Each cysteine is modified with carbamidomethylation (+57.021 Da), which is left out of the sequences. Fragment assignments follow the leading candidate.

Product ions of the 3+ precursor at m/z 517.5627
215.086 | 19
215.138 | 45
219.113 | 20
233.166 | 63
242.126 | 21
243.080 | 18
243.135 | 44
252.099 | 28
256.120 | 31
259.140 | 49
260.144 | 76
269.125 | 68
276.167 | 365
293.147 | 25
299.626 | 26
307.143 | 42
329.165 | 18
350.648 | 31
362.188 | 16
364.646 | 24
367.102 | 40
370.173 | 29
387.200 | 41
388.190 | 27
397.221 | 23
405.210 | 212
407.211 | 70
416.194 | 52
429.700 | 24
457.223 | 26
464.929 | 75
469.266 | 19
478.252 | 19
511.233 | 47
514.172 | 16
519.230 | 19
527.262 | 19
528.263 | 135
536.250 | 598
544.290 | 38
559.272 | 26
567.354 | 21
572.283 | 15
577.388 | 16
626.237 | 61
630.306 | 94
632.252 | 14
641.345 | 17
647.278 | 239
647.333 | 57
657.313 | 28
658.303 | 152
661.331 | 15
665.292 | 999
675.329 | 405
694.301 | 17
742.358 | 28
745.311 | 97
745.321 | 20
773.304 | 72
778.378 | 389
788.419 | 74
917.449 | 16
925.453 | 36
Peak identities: y2 +TR 276.17 | y3 +E 405.21 | y4 +M 536.25 | y5 +E 665.29 | y6 +I 778.38 | y7 +F 925.45 | b2 +MK 260.14 | b5 +S[+79.9663]QA 626.24 | b6 +F 773.30 | y2-NH3 259.14 | y3-H2O 387.20 | y5-H2O 647.28 | y11-H3PO4++ 661.33 | b3-H3PO4 329.17 | b4-H3PO4 457.22 | b5-H3PO4 528.26 | b6-H3PO4 675.33 | b7-H3PO4 788.42 | b8-H3PO4 917.45 | a6 745.31 | internal-IE-CO 215.14 | internal-AF 219.11 | internal-IE 243.14 | internal-S[+79.9663]QA 367.10 | internal-S[+79.9663]QAF 514.17
Peptide matches: {"MKS[+79.9663]QAFIEMETR": "near certain, 99%"}
Intensity explained: 75%; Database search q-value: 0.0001; Precursor neutral mass: 1549.666 Da; Order not shown by the fragments: M1-K2, S3-A5, T11-R12

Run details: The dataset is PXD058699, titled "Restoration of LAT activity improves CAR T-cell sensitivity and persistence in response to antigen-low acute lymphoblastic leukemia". Sample source (organism): Homo sapiens. The proteins underwent trypsin digestion. Data acquired on Q Exactive HF-X. The software merged each recognised isotope cluster into one peak at charge 1.